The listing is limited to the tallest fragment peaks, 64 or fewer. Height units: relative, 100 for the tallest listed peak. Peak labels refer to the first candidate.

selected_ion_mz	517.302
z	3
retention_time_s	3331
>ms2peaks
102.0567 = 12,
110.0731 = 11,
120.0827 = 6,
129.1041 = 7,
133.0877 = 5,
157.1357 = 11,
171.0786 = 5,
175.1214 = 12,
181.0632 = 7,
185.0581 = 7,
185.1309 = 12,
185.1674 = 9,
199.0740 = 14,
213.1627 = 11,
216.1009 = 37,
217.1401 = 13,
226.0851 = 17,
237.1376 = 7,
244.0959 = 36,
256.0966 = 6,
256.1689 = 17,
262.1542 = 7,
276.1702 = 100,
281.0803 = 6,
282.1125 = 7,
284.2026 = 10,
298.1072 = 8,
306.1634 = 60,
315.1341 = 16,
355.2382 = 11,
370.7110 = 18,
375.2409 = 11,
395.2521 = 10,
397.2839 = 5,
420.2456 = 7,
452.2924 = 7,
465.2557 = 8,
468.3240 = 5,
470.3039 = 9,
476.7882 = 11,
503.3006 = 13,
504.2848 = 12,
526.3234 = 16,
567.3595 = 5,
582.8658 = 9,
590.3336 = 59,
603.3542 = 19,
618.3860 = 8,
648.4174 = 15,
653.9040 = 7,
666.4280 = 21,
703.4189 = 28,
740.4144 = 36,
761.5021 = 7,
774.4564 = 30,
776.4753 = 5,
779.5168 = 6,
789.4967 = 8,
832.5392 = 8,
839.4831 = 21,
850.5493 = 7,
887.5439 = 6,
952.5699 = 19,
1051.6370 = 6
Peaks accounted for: {"y2": 276.1702, "a2": 216.1009, "b2": 244.0959, "y6": 740.4144, "y7": 839.4831, "y5": 603.3542, "y8": 952.5699, "y6++": 370.7110, "b2-H2O": 226.0851, "AAL internal": 256.1689, "b3": 315.1341, "y9++": 526.3234, "AL internal": 185.1309, "y4": 504.2848, "E immonium": 102.0567, "y1": 175.1214, "AL-CO internal": 157.1357, "AALV internal": 355.2382, "H immonium": 110.0731, "y8++": 476.7882, "LV internal": 213.1627, "ALV internal": 284.2026, "LV-CO internal": 185.1674, "y10++": 582.8658, "y11++": 618.3860, "b3-NH3": 298.1072, "y12++": 653.9040, "y7++": 420.2456, "VH internal": 237.1376, "y9": 1051.6370, "ALVL internal": 397.2839}
Peptide candidates:
1. NEAALVLVHVIDTR: almost certain
Modifications: none
Chemical formula: C68H116N20O21
Intensity explained: 56%
Bond coverage: 11 of 13
Observed mass: 1548.884 Da

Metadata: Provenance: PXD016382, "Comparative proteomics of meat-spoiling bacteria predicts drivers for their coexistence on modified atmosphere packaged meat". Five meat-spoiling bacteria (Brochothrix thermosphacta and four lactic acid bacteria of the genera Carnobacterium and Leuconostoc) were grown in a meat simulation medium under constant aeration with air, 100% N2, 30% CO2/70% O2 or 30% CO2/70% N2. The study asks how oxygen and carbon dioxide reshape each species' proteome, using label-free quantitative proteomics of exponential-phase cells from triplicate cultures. Sample conditions: material: bacterial cells; medium: meat simulation medium; time: exponential growth phase. Enzyme used for proteolysis: trypsin. Fragmentation was carried out by HCD, with Q Exactive HF-X as the instrument.